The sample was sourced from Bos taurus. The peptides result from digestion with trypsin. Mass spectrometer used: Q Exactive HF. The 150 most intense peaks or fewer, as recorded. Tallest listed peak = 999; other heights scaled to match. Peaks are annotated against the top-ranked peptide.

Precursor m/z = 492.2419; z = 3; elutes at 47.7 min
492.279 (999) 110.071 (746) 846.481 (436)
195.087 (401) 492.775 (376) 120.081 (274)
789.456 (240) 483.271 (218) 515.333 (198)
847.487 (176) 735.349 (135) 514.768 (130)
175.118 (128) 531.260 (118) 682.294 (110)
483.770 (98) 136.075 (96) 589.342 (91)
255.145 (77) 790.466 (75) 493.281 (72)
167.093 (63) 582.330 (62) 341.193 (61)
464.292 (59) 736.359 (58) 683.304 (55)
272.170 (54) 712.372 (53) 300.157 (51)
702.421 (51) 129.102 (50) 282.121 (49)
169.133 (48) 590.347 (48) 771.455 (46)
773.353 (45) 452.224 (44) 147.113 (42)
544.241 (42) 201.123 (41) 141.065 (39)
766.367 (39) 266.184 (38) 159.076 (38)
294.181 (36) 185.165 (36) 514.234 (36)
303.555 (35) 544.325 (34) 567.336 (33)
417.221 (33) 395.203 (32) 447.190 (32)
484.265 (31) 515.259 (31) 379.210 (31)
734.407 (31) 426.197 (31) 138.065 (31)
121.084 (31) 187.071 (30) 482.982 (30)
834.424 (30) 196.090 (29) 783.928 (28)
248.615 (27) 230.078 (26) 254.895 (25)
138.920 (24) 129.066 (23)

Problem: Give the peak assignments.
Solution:
175.118  y1 +R
417.221  y3 +QN
531.260  y4 +N
735.349  y6 +GF
834.424  y7 +V
514.768  y9 2+ +PP
187.071  b2 +GE
300.157  b3 +I
447.190  b4 +M(ox)
544.241  b5 +P
514.234  y4-NH3
159.076  a2
294.181  int. PPV
515.259  int. PVGFN
120.081  imm F
121.084  imm F isotope
736.359  y6 isotope

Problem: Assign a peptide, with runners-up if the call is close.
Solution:
* GEIM(ox)PPVGFNQNR 99%

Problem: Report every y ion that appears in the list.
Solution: y1, y3, y4, y6, y7 and y9.